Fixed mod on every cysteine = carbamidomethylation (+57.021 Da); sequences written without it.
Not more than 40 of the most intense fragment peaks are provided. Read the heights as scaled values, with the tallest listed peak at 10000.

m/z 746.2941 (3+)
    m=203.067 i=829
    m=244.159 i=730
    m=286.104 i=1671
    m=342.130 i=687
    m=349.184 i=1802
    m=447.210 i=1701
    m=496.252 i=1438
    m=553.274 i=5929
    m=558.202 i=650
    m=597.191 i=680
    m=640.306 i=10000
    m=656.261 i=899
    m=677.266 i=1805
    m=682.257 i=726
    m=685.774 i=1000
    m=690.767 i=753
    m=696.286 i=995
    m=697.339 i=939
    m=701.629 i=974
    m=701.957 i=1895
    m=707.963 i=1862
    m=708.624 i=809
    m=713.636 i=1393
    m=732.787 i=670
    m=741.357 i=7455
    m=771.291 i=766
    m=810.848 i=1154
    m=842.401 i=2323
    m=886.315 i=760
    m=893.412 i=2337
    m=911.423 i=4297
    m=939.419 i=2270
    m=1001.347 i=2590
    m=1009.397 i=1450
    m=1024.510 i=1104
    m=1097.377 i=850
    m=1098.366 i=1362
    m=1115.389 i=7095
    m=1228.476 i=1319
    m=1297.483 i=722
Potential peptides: {"DSTSQHDDDNIS(+79.97)TTSGFSSR": "probable"}
Mods: phosphorylation on S12 | Theoretical neutral mass: 2235.8553 Da | Precursor mass error: +2.3 ppm | Intensity explained: 74% | Bond coverage: 13 of 19 | Protein match: Nuclear pore complex protein Nup153 (NUP153, P49790) | Species: Homo sapiens | Measured neutral mass: 2235.860 Da | Order not fixed by the main ion series: D1-S2, T3-H6, S18-R20
Assignments:
y3 349.184
y4 496.252
y5 553.274
y6 640.306
y7 741.357
y8 842.401
y9 1009.397
b2 203.067
b6 656.261
b7 771.291
b8 886.315
b9 1001.347
b10 1115.389
b10^2 558.202
b11 1228.476
y9-98 911.423
y10-98 1024.510
y15-98^2 810.848
b3-18 286.104
b10-18 1097.377
b10-17 1098.366
b12-98 1297.483
precursor-98^3 713.636

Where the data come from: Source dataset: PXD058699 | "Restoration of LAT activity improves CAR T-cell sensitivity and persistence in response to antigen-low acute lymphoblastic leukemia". The sample originates from Homo sapiens. The sample: strain: Jurkat (CD22BBz CAR clone) co-incubated with NALM6; material: cells; time: 15 min co-incubation; extract: phosphopeptides (TiO2 and Fe-NTA enrichment); fraction: high pH fraction 6. The digestion used trypsin. Instrument = Q Exactive HF-X; fragmentation = HCD.